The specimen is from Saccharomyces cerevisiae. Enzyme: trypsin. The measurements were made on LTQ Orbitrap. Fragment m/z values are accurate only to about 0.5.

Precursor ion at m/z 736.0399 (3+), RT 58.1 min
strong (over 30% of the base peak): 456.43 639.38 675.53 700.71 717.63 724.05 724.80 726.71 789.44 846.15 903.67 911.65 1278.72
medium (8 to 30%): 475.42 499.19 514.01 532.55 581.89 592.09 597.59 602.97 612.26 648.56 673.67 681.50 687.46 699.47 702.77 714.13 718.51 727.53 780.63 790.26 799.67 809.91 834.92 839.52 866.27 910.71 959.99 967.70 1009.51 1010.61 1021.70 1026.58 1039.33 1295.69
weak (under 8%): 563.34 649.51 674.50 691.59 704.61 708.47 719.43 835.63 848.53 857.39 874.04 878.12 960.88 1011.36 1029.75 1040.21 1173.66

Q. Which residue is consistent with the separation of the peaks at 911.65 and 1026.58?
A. The difference is 114.93, which corresponds to aspartate (D), residue mass 115.03.

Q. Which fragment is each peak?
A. [(456.43, "y8 2+"), (499.19, "b5-NH3"), (514.01, "y9 2+"), (563.34, "y10 2+"), (581.89, "b11-H2O 2+"), (612.26, "b6-NH3"), (639.38, "b12-H2O 2+ or y17-H2O 3+"), (648.56, "b12 2+"), (675.53, "y12 2+"), (681.50, "y6-H2O or b19-H2O 3+"), (699.47, "y6"), (780.63, "y14-H2O 2+"), (789.44, "y14 2+"), (809.91, "b15-H2O 2+"), (846.15, "y15 2+"), (857.39, "b8"), (874.04, "b16-H2O 2+"), (910.71, "y16 2+"), (911.65, "y8"), (967.70, "y17 2+"), (1009.51, "y9-NH3"), (1011.36, "y18 2+"), (1021.70, "b19-H2O 2+"), (1026.58, "y9"), (1039.33, "y19 2+"), (1295.69, "b12")]

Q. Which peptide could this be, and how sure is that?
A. {"QGSNELLDSHVDPDEKPVVK": "very high"}

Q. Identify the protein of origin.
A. Nonsense-mediated mRNA decay protein 5 (NMD5, P46970), residues 76 to 95.